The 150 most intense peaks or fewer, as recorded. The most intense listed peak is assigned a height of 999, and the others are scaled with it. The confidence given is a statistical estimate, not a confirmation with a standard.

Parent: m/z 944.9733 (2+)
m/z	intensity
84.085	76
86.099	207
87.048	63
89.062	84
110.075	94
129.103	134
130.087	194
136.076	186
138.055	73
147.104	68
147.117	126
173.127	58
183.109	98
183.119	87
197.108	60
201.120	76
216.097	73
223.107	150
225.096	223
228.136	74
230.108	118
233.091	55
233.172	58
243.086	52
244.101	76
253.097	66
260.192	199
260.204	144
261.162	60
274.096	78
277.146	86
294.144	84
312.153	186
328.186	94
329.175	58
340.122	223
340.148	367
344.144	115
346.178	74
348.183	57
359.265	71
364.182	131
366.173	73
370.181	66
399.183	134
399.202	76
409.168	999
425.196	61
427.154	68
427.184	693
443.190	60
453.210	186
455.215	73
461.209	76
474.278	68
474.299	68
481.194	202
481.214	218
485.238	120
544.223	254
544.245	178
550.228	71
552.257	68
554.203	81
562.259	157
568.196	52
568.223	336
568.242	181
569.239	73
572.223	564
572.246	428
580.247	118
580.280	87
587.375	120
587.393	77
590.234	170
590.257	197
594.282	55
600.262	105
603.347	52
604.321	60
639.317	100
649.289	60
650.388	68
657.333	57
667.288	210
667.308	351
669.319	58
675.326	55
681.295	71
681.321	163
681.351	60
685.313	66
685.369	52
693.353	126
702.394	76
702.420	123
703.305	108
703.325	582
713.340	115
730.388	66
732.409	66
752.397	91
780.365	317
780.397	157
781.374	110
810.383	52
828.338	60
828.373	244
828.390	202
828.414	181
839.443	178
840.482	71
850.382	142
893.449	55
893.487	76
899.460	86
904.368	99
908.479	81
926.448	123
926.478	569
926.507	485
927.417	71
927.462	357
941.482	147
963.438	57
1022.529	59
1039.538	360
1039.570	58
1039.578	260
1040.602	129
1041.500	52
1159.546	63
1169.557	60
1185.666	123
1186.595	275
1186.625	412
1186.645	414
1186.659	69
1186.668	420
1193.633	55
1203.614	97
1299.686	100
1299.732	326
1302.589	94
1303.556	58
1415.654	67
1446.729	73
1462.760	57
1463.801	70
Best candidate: (pyro)-QDLSYLFISHDLDVIK
Confidence: 99%
Modifications: cyclisation to pyroglutamate on the N-terminus | Elemental formula: C88H133N19O27 | Precursor error: -15.8 ppm | Matched intensity: 36% | Bonds covered: 12 of 15 | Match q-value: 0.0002
Fragment assignments: y2 260.19, y3 359.27, y4 474.30, y5 587.38, y6 702.39, y7 839.44, y8 926.51, y9 1039.58, y10 1186.65, y11 1299.73, y12 1462.76, b3 340.15, b4 427.18, b5 590.23, b6 703.33, b7 850.38, b10++ 594.28, b11 1302.59, b12 1415.65, y1-H2O 129.10, y1-NH3 130.09, y6-NH3 685.37, y8-H2O 908.48, y9-NH3 1022.53, b4-H2O 409.17, b5-H2O 572.25, b6-H2O 685.31, b10-H2O 1169.56, a3 312.15, a4 399.18, int LDV 328.19, int SHD 340.12, int DLD 344.14, int HDL 366.17, int ISHD 453.21, Imm-L/I 86.10, Imm-Y 136.08

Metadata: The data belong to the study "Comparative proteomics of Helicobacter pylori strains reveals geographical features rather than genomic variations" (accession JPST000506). Sample conditions: organism: Helicobacter pylori. Cleaved with trypsin.